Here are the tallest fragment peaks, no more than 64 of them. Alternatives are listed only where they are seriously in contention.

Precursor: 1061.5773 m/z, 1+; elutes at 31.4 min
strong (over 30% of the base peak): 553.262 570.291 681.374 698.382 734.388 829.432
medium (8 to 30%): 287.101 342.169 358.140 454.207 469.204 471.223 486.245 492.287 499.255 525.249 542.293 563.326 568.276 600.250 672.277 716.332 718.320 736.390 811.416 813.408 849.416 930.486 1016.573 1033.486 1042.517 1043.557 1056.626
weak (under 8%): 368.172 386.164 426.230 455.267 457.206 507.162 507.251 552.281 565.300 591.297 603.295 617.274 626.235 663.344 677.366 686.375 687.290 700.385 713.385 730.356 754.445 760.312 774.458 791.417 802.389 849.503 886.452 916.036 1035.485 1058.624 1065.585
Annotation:
y4+	492.29
y5+	563.33
y6+	677.37
y7+	734.39
y8+	849.42
b5+	499.26
b6+	570.29
b7+	698.38
b8+	829.43
b9+	930.49
b6-H2O+	552.28
b6-NH3+	553.26
b8-H2O+	811.42
a6+	542.29
prec-H2O+	1043.56
int DGN	287.10
int DGNA	358.14
int VDGN	386.16
Putative peptide: IVDGNAKMTL [99%]
PTMs: none
Calculated mass: 1060.5587 Da
Error: +10.7 ppm
Share of listed intensity explained: 55%
Cleavages seen: 8 of 9
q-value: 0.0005
Protein's organism: Homo sapiens
Measured neutral mass: 1060.570 Da

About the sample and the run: The specimen is from Homo sapiens. Sample details: material: pancreatic islets; clinical group: non-diabetic donor; treatment: none (untreated); extract: HLA class I-bound peptides (W6/32 immunoprecipitation). Take into account that no protease digestion was applied to these peptides. Recorded on timsTOF SCP.